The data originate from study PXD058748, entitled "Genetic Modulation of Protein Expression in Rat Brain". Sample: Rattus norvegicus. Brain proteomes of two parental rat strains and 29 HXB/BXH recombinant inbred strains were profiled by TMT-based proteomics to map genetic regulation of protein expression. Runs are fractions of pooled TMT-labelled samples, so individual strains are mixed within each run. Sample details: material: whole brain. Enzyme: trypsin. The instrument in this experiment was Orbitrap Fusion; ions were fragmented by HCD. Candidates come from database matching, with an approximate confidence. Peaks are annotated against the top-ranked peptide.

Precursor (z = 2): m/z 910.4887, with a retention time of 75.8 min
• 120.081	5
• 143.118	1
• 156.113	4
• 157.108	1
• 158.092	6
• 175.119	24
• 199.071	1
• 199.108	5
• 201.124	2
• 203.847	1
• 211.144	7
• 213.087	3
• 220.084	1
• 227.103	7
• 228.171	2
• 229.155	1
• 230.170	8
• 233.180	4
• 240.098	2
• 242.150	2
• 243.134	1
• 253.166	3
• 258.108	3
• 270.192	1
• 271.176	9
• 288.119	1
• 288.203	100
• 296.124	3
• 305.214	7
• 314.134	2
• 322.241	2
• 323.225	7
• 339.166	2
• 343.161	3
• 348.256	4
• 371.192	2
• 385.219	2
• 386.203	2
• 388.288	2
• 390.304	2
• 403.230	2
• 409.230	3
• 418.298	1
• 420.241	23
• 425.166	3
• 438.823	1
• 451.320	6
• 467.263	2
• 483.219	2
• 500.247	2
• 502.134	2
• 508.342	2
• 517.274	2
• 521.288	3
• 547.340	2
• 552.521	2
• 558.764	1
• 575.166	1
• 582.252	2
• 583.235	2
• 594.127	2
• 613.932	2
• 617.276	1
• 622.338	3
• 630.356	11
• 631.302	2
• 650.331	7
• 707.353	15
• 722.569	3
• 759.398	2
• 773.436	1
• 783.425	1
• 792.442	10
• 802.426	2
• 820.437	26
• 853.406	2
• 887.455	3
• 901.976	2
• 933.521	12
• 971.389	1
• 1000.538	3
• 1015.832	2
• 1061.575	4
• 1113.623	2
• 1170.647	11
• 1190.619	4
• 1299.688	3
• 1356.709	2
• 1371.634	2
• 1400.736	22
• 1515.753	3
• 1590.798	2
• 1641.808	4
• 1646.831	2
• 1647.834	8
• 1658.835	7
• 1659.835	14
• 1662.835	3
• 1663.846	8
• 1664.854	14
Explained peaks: 175.119 y1 +R, 288.203 y2 +L, 403.230 y3 +D, 517.274 y4 +N, 630.356 y5 +I, 759.398 y6 +E, 887.455 y7 +Q, 1000.538 y8 +I, 1113.623 y9 +L, 1170.647 y10 +G, 1299.688 y11 +E, 1400.736 y12 +T, 420.241 b1 +(+304.21)-D, 521.288 b2 +T, 650.331 b3 +E, 707.353 b4 +G, 820.437 b5 +L, 933.521 b6 +I, 1061.575 b7 +Q, 1190.619 b8 +E, 157.108 y1-18, 158.092 y1-17, 270.192 y2-18, 271.176 y2-17, 385.219 y3-18, 386.203 y3-17, 500.247 y4-17, 802.426 b5-18, 1515.753 b11-17, 622.338 a3, 792.442 a5, 901.976 parent-17(2+), 240.098 internal QE-18, 242.150 internal IQ, 243.134 internal EI, 258.108 internal QE, 288.119 internal TEG, 343.161 internal IND, 371.192 internal IQE, 305.214 cleaved tag
Suggested sequence: (+304.21)-DTEGLIQEINDLR - near certain
PTMs: a TMTpro tag on the N-terminus
Elemental formula: C71[13C]7H131N19[15N]2O28
Monoisotopic mass: 1818.9648 Da
Observed mass: 1818.963 Da
Residues whose order the peaks leave open: none